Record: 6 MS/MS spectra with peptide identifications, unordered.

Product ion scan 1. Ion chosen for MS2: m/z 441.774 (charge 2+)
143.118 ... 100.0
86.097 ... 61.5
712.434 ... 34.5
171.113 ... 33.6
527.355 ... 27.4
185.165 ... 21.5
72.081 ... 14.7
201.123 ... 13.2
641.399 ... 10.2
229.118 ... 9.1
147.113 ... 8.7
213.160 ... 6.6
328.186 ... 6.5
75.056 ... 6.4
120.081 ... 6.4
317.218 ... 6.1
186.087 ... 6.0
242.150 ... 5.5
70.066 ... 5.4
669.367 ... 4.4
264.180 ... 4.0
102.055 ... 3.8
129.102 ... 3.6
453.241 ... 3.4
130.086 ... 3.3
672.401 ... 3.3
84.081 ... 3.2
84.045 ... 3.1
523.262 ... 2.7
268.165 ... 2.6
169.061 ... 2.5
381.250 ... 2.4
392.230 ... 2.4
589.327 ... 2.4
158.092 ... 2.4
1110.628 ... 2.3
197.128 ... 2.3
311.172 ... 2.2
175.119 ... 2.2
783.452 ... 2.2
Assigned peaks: 147.113 (y1 +K); 317.218 (y3 +GI); 527.355 (y5 +PL); 264.180 (y5^2+); 641.399 (y6 +N); 712.434 (y7 +A); 171.113 (b2 +GI); 242.150 (b3 +A); 453.241 (b5 +NP); 129.102 (y1-H2O); 130.086 (y1-NH3); 143.118 (a2); 158.092 (int(AN-CO)); 186.087 (int(AN)); 268.165 (int(PLG)); 381.250 (int(PLGI)); 70.066 (imm(P)); 84.081 (imm(K-NH3)); 86.097 (imm(L/I))
Best hit: GIANPLGIK (confident)
Observed mass: 881.533 Da
Residues whose order the peaks leave open: G1-I2, G7-I8

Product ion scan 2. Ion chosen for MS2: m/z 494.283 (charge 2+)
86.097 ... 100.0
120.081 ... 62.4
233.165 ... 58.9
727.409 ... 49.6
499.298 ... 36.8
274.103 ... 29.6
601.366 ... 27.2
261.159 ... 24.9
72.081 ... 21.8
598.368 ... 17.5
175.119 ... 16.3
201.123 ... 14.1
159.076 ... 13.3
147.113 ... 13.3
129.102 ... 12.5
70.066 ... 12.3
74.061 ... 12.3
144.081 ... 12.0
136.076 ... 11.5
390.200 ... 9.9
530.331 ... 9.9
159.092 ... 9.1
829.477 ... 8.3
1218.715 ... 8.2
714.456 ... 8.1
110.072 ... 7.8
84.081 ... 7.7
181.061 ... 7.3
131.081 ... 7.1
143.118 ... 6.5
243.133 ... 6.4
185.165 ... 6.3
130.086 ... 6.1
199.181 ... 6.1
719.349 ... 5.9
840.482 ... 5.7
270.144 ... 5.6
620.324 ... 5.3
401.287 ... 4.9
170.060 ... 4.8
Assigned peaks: 175.119 (y1 +R); 499.298 (y4 +PNI); 598.368 (y5 +V); 727.409 (y6 +E); 261.159 (b2 +FL); 390.200 (b3 +E); 233.165 (a2); 243.133 (int(LE)); 70.066 (imm(P)); 72.081 (imm(V)); 86.097 (imm(L/I)); 120.081 (imm(F))
Best hit: FLEVPNIR (confident)
Observed mass: 986.551 Da
Residues whose order the peaks leave open: F1-L2, P5-I7

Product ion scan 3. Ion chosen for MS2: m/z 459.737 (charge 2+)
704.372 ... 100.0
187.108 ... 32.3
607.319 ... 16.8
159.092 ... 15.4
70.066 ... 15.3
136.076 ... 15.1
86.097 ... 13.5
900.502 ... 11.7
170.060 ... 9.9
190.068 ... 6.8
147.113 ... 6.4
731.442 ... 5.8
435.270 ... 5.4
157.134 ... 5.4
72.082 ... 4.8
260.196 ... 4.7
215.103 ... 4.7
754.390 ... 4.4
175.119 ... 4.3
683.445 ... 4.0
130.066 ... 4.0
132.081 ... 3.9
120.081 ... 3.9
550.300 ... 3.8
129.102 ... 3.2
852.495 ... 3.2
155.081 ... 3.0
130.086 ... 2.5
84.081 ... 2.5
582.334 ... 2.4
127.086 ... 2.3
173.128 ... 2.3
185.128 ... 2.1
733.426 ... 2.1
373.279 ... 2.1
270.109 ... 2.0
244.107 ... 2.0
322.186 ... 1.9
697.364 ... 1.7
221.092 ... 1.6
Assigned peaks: 175.119 (y1 +R); 322.186 (y2 +F); 435.270 (y3 +I); 550.300 (y4 +D); 607.319 (y5 +G); 704.372 (y6 +P); 215.103 (b2 +DV); 187.108 (a2); 127.086 (int(PG-CO)); 155.081 (int(PG)); 270.109 (int(PGD)); 70.066 (imm(P)); 72.082 (imm(V)); 86.097 (imm(L/I)); 120.081 (imm(F))
Best hit: DVPGDIFR (confident)
Observed mass: 917.459 Da
Residues whose order the peaks leave open: D1-V2

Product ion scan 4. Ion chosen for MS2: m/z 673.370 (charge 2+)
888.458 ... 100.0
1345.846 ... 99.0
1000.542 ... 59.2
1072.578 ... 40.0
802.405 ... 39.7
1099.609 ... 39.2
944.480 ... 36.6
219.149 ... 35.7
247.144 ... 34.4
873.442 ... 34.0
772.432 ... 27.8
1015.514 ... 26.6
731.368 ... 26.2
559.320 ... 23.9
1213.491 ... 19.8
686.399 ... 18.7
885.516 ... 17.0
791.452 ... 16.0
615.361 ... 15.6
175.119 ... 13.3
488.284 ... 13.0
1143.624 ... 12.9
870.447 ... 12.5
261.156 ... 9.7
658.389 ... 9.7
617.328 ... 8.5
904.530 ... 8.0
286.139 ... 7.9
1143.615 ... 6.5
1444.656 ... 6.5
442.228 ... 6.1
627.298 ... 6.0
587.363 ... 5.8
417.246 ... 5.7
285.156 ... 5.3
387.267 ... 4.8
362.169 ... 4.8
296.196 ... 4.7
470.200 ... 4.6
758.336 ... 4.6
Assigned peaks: 175.119 (y1 +R); 387.267 (y3 +VI); 559.320 (y5 +GD); 658.389 (y6 +V); 772.432 (y7 +N); 885.516 (y8 +L); 1000.542 (y9 +D); 1099.609 (y10 +V); 247.144 (b2 +VF); 219.149 (a2); 362.169 (int(FVD)); 442.228 (int(VDLN))
Best hit: VFVDLNVGDVIR (probable)
Observed mass: 1344.725 Da
Residues whose order the peaks leave open: V1-F2, G8-D9, V10-I11

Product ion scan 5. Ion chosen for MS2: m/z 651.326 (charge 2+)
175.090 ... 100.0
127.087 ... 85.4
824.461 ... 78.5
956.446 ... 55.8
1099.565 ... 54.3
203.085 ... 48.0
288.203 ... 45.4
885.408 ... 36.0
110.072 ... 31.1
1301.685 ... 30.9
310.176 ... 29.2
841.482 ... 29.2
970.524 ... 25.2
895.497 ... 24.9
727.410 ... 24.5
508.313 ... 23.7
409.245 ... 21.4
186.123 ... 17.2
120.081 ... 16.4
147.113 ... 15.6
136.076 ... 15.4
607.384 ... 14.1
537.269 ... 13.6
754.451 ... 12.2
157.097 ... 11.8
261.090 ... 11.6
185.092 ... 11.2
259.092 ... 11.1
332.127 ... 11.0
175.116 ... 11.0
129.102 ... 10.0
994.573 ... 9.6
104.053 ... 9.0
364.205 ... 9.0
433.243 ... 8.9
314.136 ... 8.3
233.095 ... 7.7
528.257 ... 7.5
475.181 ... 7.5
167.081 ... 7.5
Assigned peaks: 147.113 (y1 +K); 310.176 (y2 +Y); 409.245 (y3 +V); 508.313 (y4 +V); 607.384 (y5 +V); 754.451 (y6 +F); 841.482 (y7 +S); 970.524 (y8 +E); 1099.565 (y9 +E); 203.085 (b2 +AM); 332.127 (b3 +E); 129.102 (y1-H2O); 824.461 (y7-NH3); 175.090 (a2); 233.095 (int(ME-CO)); 259.092 (int(EE)); 261.090 (int(ME)); 433.243 (int(SFVV)); 104.053 (imm(M)); 120.081 (imm(F)); 136.076 (imm(Y))
Best hit: AMEESFVVVYK (confident)
Observed mass: 1300.637 Da
Residues whose order the peaks leave open: A1-M2

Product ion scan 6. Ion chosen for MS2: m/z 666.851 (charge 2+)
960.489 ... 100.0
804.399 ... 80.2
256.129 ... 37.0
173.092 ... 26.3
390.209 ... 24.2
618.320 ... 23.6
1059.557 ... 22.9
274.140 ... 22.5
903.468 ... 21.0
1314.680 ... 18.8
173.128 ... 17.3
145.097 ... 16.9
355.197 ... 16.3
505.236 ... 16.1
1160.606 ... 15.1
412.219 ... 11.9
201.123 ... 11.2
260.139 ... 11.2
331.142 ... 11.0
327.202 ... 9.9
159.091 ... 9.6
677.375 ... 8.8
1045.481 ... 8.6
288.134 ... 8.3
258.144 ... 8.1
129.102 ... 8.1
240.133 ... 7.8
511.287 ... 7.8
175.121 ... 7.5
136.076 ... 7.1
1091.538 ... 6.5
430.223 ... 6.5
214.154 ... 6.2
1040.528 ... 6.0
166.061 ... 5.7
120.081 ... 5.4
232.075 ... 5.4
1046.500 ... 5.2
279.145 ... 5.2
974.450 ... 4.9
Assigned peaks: 175.121 (y1 +R); 390.209 (y4 +AGS); 505.236 (y5 +D); 618.320 (y6 +I); 804.399 (y7 +W); 903.468 (y8 +V); 960.489 (y9 +G); 1059.557 (y10 +V); 1160.606 (y11 +T); 173.092 (b2 +TA); 274.140 (b3 +T); 256.129 (b3-H2O); 355.197 (b4-H2O); 412.219 (b5-H2O); 511.287 (b6-H2O); 145.097 (a2); 173.128 (int(TV-CO)); 201.123 (int(TV)); 240.133 (int(TVG-H2O)); 258.144 (int(TVG)); 159.091 (imm(W))
Best hit: TATVGVWIDAGSR (confident)
Observed mass: 1331.687 Da
Residues whose order the peaks leave open: T1-A2, A10-S12

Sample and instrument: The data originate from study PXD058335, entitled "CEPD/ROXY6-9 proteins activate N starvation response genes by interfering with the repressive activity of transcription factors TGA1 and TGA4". Sample source (organism): Arabidopsis thaliana. Enzyme: trypsin. Instrument = Q Exactive HF. Multiply charged fragments may be listed at their singly charged m/z, since the data were charge-deconvoluted.